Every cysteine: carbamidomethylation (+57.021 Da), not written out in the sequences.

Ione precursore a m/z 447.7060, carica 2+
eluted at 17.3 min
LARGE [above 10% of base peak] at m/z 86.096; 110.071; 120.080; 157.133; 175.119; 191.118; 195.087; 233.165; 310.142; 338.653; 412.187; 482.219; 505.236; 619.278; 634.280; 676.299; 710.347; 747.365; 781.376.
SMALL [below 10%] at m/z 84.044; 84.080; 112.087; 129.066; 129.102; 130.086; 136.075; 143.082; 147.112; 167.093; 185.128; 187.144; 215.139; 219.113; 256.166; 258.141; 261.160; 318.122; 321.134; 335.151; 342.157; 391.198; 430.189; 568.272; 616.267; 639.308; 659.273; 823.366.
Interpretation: AFGHFCR
Reliability: almost certain, 99%
Mass error: +0.9 ppm | Share of listed intensity explained: 56% | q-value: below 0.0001 | Protein: Heat shock protein HSP21 (HSP21, A0A125YS40) | Neutral mass: 893.397 Da
Marked peaks:
* 175.119 = y1
* 335.151 = y2
* 482.219 = y3
* 619.278 = y4
* 310.142 = y4++
* 676.299 = y5
* 338.653 = y5++
* 823.366 = y6
* 412.187 = y6++
* 219.113 = b2
* 318.122 = y2-NH3
* 659.273 = y5-NH3
* 191.118 = a2
* 167.093 = int GH-CO
* 195.087 = int GH
* 342.157 = int FGH
* 110.071 = imm(H)
* 112.087 = imm(R-NH3)
* 120.080 = imm(F)

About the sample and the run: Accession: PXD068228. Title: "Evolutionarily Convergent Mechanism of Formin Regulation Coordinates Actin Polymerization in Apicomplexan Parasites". Sample organism: Toxoplasma gondii ME49. The sample: strain: ME49; extract: in-gel tryptic digest. Proteins were digested with trypsin. Measurements were performed with Orbitrap Eclipse as the instrument.